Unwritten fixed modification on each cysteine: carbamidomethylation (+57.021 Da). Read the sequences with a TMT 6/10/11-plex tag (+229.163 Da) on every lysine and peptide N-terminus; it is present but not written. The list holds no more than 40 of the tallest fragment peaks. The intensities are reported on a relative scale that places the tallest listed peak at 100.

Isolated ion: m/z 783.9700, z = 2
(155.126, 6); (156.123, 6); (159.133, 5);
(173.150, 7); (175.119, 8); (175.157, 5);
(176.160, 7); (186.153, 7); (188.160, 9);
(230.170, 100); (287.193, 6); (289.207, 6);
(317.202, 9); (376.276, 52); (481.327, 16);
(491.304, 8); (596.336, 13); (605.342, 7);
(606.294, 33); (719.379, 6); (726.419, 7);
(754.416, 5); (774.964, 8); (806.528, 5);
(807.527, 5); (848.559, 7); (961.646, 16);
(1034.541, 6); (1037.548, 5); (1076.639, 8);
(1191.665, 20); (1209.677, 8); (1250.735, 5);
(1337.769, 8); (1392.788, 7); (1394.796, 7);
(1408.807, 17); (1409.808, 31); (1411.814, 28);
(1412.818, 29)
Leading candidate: SSSDLKDK - 0.99
Chemical formula: C59[13C]12H122N13[15N]3O22
Precursor mass error: +1.4 ppm
Explained intensity: 56%
Backbone bonds with an ion: 5 of 7
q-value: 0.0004
Protein: Triadin (Trdn, E9Q9K5)
Species: Mus musculus
Observed mass: 1565.925 Da
Order taken from the database: S2-D4
Fragment matches:
- tag ion, 230.170
- y1+, 376.276
- b4+, 606.294
- b7+, 1191.665
- y4+, 961.646
- y4++, 481.327
- b7++, 596.336
- b1+, 317.202
- y2+, 491.304
- b6+, 1076.639
- parent-H2O++, 774.964
- y3+, 848.559
- b5+, 719.379
- a1+, 289.207
- y7+, 1250.735

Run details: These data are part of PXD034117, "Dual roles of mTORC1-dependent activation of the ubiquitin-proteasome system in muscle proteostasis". Sample species: Mus musculus. Experimental condition: material: skeletal muscle. Proteolysis was carried out with trypsin. The instrument was Q Exactive HF.